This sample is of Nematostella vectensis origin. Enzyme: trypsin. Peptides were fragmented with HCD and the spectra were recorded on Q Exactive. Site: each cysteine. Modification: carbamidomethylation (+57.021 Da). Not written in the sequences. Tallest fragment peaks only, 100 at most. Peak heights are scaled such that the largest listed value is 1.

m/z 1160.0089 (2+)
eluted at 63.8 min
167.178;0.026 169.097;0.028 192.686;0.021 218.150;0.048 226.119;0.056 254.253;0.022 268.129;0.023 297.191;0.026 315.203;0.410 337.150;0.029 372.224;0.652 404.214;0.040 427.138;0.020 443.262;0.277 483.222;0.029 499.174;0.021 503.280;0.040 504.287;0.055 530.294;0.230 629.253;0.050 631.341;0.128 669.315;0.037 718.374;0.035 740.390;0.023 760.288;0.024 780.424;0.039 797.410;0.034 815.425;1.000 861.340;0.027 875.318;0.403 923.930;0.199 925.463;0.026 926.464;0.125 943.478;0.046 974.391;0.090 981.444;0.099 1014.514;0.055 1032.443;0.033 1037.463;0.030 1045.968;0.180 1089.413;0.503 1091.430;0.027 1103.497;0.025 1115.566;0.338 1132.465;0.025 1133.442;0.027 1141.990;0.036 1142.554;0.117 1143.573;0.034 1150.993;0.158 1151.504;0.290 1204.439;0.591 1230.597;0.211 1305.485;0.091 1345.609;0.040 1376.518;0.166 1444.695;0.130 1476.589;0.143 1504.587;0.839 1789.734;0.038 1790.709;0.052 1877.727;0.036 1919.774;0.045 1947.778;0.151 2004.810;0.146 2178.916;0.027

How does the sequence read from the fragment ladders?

The precursor at m/z 1160.0089, charge 2+, has a neutral mass of 2318.003 Da.

Starting from water plus a proton (19.018), the y series reads from the C-terminus:
y2 218.150: +199.132 = maybe A + K; order not shown
y3 315.203: +97.053 = P
y4 372.224: +57.021 = G
y5 443.262: +71.038 = A
y6 530.294: +87.032 = S
y7 631.341: +101.047 = T
y8 718.374: +87.033 = S
y9 815.425: +97.051 = P
y10 943.478: +128.053 = Q
y11 1014.514: +71.036 = A
y12 1115.566: +101.052 = T
y13 1230.597: +115.031 = D
y14 1345.609: +115.012 = D
y15 1444.695: +99.086 = V
Going from the last y ion to the whole peptide (MH+): 874.32 = an unresolved gap

Here is the b series, read from the N-terminus and starting from a proton (1.007):
b ion 629.253: +628.246 = an unresolved gap
b ion 760.288: +131.035 = M
b ion 875.318: +115.030 = D
b ion 974.391: +99.073 = V
b ion 1089.413: +115.022 = D
b ion 1204.439: +115.026 = D
b ion 1305.485: +101.046 = T
b ion 1376.518: +71.033 = A
b ion 1504.587: +128.069 = Q
b ion 1789.734: +285.147 = maybe E + R, or V + W; order not shown
b ion 2004.810: +215.076 = maybe N + T, or Q + S; order not shown
MH+ - H2O - last b ion: 296.19 = an unresolved gap

These singly charged ions give only part of the sequence: <gap 628.246>MDVDDTAQPSTSAGP<gap 199.132>.

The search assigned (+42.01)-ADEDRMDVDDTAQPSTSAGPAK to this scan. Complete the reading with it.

628.246 = (+42.01)-ADEDR (calculated 628.245)
199.132 = AK (calculated 199.132)
Total: 2317.997 Da calculated, 2318.003 Da from the precursor.

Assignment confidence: high, 99%
Fragment matches: internal-PA = 169.097, y2 = 218.150, internal-QP = 226.119, y3-H2O = 297.191, y3 = 315.203, y4 = 372.224, y5 = 443.262, y6 = 530.294, b5 = 629.253, y7 = 631.341, y8 = 718.374, b6 = 760.288, y9-H2O = 797.410, y9 = 815.425, b7 = 875.318, y18²⁺ = 923.930, y10-H2O = 925.463, y10-NH3 = 926.464, y10 = 943.478, b8 = 974.391, y19²⁺ = 981.444, y11 = 1014.514, y20-NH3²⁺ = 1037.463, y20²⁺ = 1045.968, b9 = 1089.413, y21²⁺ = 1103.497, y12 = 1115.566, precursor-H2O²⁺ = 1150.993, precursor-NH3²⁺ = 1151.504, b10 = 1204.439, y13 = 1230.597, b11 = 1305.485, y14 = 1345.609, b12 = 1376.518, y15 = 1444.695, a13 = 1476.589, b13 = 1504.587, b16 = 1789.734, b18 = 1947.778, b19 = 2004.810